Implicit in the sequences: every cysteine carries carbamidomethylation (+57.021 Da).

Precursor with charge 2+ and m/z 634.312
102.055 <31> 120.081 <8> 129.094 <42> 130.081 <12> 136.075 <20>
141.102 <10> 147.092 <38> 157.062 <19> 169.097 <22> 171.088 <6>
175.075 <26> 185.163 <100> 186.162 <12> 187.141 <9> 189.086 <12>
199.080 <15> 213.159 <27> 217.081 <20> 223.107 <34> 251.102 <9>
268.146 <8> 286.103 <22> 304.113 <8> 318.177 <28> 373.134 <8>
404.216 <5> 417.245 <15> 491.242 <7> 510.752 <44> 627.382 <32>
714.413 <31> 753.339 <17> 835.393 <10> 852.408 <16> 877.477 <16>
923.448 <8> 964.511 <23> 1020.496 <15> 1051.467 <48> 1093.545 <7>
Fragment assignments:
318.18,y3 +GNK
417.25,y4 +V
627.38,y6 +PL
714.41,y7 +S
877.48,y8 +Y
964.51,y9 +S
1093.55,y10 +E
304.11,b3 +SSE
157.06,b2-H2O
286.10,b3-H2O
373.13,b4-H2O
102.06,imm E
136.08,imm Y
Proposed sequence: SSESYSPLVGNK
Est. probability: 99%
Elemental formula: C54H86N14O21; Theoretical neutral mass: 1266.6092 Da; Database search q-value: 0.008; Neutral mass: 1266.609 Da; Peptide ends: one end was not made by the enzyme; Residues whose order the peaks leave open: P7-L8, G10-K12

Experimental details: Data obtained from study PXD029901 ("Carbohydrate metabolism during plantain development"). The sample was sourced from Musa AAB Group. Sample conditions: material: fruit pulp; extract: phenol extraction, ammonium acetate precipitation, tryptic digest. Proteolysis was carried out with trypsin. The instrument used was Q Exactive.